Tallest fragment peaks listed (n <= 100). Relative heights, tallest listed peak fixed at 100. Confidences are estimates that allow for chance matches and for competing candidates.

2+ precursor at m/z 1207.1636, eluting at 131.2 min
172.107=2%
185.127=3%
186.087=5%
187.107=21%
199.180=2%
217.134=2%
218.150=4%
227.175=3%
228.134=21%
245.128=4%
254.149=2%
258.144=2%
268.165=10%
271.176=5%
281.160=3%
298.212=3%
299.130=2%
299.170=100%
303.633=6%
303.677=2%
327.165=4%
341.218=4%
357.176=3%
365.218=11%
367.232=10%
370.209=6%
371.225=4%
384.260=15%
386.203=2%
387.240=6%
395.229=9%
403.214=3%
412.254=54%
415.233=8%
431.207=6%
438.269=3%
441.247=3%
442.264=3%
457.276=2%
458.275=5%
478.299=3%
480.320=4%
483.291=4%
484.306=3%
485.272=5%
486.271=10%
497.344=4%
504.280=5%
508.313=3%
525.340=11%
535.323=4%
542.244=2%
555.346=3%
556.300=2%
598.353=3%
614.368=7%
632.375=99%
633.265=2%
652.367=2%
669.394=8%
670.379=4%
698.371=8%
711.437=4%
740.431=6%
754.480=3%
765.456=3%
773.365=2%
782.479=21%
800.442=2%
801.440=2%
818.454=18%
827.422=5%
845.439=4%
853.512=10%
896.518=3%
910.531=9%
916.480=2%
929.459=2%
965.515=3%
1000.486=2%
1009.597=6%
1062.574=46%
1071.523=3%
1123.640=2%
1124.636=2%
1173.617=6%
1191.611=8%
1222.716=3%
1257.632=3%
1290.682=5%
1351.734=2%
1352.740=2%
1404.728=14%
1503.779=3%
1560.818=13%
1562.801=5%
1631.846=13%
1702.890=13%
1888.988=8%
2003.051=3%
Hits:
1. INALIK(cm)AAGVNVEPFWPGLFAK: 75%
Annotation: y2 (218.15) | y3 (365.22) | y4 (478.30) | y5 (535.32) | y6 (632.38) | y7 (818.45) | y8 (965.52) | y9 (1062.57) | y10 (1191.61) | y11 (1290.68) | y12 (1404.73) | y14 (1560.82) | y15 (1631.85) | y16 (1702.89) | y17 (1888.99) | b2 (228.13) | b3 (299.17) | b4 (412.25) | b5 (525.34) | b6 (711.44) | b7 (782.48) | b8 (853.51) | b9 (910.53) | b10 (1009.60) | b11 (1123.64) | b12 (1222.72) | y10-H2O (1173.62) | b3-H2O (281.16) | b4-NH3 (395.23) | b5-NH3 (508.31) | b7-NH3 (765.46) | a3 (271.18) | a4 (384.26) | a5 (497.34) | a7 (754.48) | internal-AL (185.13) | internal-NA (186.09) | internal-LI-CO (199.18) | internal-PF-CO (217.13) | internal-LI (227.18) | internal-PF (245.13) | internal-K(cm)A (258.14) | internal-PGL (268.17) | internal-ALI (298.21) | internal-GVNV (370.21) | internal-IK(cm)A (371.23) | internal-K(cm)AAG (386.20) | internal-PGLF (415.23) | internal-PFW (431.21) | internal-IK(cm)AA (442.26) | internal-PGLFA (486.27) | b11 M+1 (1124.64)

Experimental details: Species listed for the study: Caenorhabditis elegans and Homo sapiens. Digest: trypsin. MS instrument: Q Exactive HF | fragmentation: HCD.